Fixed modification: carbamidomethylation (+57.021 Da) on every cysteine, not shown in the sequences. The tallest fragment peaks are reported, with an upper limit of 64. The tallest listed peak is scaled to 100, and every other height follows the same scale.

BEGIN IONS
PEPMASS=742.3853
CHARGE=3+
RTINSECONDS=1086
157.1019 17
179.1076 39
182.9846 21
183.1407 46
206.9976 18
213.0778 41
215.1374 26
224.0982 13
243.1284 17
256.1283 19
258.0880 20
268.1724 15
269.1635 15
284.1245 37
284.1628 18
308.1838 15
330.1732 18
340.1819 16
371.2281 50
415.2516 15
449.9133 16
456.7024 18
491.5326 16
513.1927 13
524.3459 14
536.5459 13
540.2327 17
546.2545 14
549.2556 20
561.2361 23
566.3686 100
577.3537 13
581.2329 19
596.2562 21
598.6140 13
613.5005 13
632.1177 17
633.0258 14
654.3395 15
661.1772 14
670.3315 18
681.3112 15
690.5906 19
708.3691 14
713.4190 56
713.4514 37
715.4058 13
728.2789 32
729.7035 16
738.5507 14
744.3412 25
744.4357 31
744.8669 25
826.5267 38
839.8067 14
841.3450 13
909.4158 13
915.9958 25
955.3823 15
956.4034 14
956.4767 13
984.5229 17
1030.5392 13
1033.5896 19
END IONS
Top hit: CPPPEM[Oxidation]LGGPSIFIFPPKPK [0.90]
Modifications: oxidation on M6; Elemental formula: C105H161N23O26S2; Precursor mass error: -3.8 ppm; Explained intensity: 22%; Bond coverage: 8 of 19; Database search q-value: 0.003; Observed mass: 2224.134 Da; Order not fixed by the main ion series: C1-P2, P3-E5, P10-F13, P16-K20
Ion assignments:
566.3686,y5
713.4190,y6
826.5267,y7
728.2789,b6
258.0880,b2
581.2329,b5
984.5229,y18^2
955.3823,b9
841.3450,b7

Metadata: Digestion was done with trypsin.